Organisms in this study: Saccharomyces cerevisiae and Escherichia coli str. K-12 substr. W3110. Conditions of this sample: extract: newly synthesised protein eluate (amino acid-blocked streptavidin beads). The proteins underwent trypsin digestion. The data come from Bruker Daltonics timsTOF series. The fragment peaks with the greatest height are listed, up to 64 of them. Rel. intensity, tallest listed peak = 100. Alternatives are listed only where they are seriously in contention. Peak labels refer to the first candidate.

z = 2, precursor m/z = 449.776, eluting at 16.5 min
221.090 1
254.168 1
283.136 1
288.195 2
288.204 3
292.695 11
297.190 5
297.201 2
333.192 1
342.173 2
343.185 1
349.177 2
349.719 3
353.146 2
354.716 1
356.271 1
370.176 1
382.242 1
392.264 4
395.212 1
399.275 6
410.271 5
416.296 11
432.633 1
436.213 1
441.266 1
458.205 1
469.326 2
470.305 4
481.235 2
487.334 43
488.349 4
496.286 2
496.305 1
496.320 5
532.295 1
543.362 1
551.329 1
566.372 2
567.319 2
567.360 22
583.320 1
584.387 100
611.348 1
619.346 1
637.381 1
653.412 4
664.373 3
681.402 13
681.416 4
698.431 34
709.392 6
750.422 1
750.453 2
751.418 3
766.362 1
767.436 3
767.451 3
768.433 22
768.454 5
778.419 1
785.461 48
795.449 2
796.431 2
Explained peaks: 288.204 [y2 +LR], 416.296 [y3 +K], 487.334 [y4 +A], 584.387 [y5 +P], 292.695 [y5(2+)], 698.431 [y6 +N], 349.719 [y6(2+)], 785.461 [y7 +S], 611.348 [b6], 399.275 [y3-NH3], 469.326 [y4-H2O], 470.305 [y4-NH3], 567.360 [y5-NH3], 681.402 [y6-NH3], 767.451 [y7-H2O], 768.433 [y7-NH3], 441.266 [p-NH3(2+)], 297.190 [internal PAK]
Interpretation: LSNPAKLR
Posterior probability: 0.99
Could also be: n/a
Modified residues: none; Source protein: Ketol-acid reductoisomerase (NADP(+)) (ilvC, P58256); Residues: 277-284; Organism: Escherichia coli